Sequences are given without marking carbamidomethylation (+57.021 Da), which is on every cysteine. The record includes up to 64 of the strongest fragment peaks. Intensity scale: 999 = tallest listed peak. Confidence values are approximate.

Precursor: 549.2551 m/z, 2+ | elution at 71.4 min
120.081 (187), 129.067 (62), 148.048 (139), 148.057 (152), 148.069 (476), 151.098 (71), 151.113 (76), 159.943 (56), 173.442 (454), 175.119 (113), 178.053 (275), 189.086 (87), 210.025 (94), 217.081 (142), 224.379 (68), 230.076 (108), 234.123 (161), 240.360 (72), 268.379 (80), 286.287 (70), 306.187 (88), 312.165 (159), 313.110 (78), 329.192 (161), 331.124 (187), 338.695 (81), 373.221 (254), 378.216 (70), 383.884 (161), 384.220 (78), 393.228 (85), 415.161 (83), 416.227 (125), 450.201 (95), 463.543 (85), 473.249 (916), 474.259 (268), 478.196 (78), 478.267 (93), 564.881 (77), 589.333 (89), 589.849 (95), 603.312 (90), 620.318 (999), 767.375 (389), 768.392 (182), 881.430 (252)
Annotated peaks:
ion	m/z
y1	175.119
y3	329.192
y4	416.227
y5	473.249
y6	620.318
y7	767.375
y8	881.430
b2	217.081
b3	331.124
b4	478.196
y3-NH3	312.165
b3-H2O	313.110
a2	189.086
a4	450.201
internal DN	230.076
Imm-F	120.081
Candidates:
- TDNFFGSPGR	secure
Mods: none | Elemental formula: C48H68N14O16 | Calculated mass: 1096.4938 Da | Precursor mass error: +1.7 ppm | Backbone bonds with an ion: 7 of 9 | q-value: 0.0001 | Protein match: Spermatogenesis-associated protein 6 (Spata6, Q3U6K5) | Residues: 268-277 | Species: Mus musculus | Precursor neutral mass: 1096.496 Da | Stretches of unproven order: T1-D2, P8-G9

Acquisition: Derived from Mus musculus. Immunoprecipitation of SLX/SLXL1 from mouse testis lysate followed by mass spectrometry. Testes from wild type, Slx knockout, Slxl1 knockout and double knockout males were compared to identify interacting proteins. Recorded for this sample: material: testis lysate; treatment: SLX/SLXL1 antibody immunoprecipitation. For digestion, trypsin was used. Fragmentation method: HCD.